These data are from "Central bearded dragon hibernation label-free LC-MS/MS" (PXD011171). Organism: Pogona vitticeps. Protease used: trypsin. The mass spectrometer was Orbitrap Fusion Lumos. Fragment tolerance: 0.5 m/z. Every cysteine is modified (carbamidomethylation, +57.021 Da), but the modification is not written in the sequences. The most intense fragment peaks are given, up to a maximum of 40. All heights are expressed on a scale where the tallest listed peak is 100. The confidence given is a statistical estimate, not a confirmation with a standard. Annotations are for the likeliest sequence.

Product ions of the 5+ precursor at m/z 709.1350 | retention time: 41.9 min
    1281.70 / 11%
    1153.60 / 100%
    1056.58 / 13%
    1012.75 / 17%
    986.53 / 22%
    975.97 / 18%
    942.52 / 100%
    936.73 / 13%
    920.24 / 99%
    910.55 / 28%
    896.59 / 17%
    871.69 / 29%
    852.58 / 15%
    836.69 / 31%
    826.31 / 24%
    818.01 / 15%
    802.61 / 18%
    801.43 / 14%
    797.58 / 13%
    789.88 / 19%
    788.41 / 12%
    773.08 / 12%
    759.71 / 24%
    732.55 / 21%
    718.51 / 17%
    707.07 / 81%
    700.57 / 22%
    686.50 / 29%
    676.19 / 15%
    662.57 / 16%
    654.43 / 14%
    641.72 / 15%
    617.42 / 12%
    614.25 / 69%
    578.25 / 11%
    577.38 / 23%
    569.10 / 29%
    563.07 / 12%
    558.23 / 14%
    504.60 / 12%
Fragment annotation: 662.57 -> y6 | 896.59 -> y8 +YA | 1056.58 -> y9 +C | 1153.60 -> y10 +P | 577.38 -> y10^2 | 1281.70 -> y11 +K | 641.72 -> y11^2 | 871.69 -> y14^2 +YCH | 920.24 -> y15^2 +P | 1012.75 -> y17^2 +GK | 802.61 -> y20^3 +EHD | 826.31 -> y21^3 +A | 942.52 -> y25^3 | 617.42 -> b5 | 718.51 -> b6 +T | 788.41 -> b15^2 | 852.58 -> b16^2 +K | 759.71 -> y19^3 or b14^2
Candidates:
1) CNKTLTPGGHAEHDGKPYCHKPCYATLFGPK	99%
Precursor mass error: -2.9 ppm; Bonds covered: 13 of 30; Protein: Cysteine-rich protein 2 (LOC110089733, A0A6J0V8W7); Position in protein: 35-65; Organism: Pogona vitticeps; Order not shown by the fragments: C1-L5, P7-H10, E12-D14, Y18-H20, Y24-A25, T26-K31